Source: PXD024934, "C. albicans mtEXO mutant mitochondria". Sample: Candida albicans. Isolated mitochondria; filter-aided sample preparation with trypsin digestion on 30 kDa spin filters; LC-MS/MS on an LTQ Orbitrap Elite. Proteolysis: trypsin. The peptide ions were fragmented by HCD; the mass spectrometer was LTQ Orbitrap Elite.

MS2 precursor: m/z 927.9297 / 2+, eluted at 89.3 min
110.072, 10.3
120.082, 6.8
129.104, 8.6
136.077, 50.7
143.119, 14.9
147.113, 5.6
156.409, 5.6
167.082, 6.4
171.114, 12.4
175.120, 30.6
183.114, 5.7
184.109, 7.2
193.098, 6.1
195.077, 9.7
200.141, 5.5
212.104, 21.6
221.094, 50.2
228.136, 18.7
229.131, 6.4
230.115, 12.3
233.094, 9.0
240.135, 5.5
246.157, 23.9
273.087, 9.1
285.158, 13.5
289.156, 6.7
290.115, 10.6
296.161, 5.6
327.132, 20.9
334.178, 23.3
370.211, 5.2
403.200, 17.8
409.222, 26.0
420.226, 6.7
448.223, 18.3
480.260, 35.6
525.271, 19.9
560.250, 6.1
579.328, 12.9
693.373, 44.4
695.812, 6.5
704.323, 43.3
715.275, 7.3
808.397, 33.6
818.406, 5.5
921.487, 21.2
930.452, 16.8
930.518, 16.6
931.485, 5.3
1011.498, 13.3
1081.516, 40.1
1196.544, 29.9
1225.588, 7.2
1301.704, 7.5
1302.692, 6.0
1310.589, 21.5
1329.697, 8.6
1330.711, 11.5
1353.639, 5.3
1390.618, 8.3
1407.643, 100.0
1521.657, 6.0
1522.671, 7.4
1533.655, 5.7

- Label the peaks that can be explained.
  175.120 y1 +R; 246.157 y2 +A; 409.222 y3 +Y; 480.260 y4 +A; 579.328 y5 +V; 693.373 y6 +N; 808.397 y7 +D; 921.487 y8 +L; 1081.516 y9 +C[Carbamidomethyl]; 1196.544 y10 +D; 1310.589 y11 +N; 1407.643 y12 +P; 704.323 y12²⁺; 221.094 b2 +YG; 334.178 b3 +L; 448.223 b4 +N; 229.131 y2-NH3; 1390.618 y12-NH3; 695.812 y12-NH3²⁺; 193.098 a2; 420.226 a4; 143.119 GL-CO internal; 171.114 GL internal; 184.109 NP-CO internal; 200.141 LN-CO internal; 212.104 NP internal; 228.136 LN internal; 285.158 GLN internal; 327.132 PND internal; 715.275 PNDC[Carbamidomethyl]LD internal; 136.077 imm Y

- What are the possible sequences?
  - YGLNPNDC[Carbamidomethyl]LDNVAYAR 99%

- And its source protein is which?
  DNA repair protein RAD51 homolog (RAD51, Q59UY8), residues 195 to 210.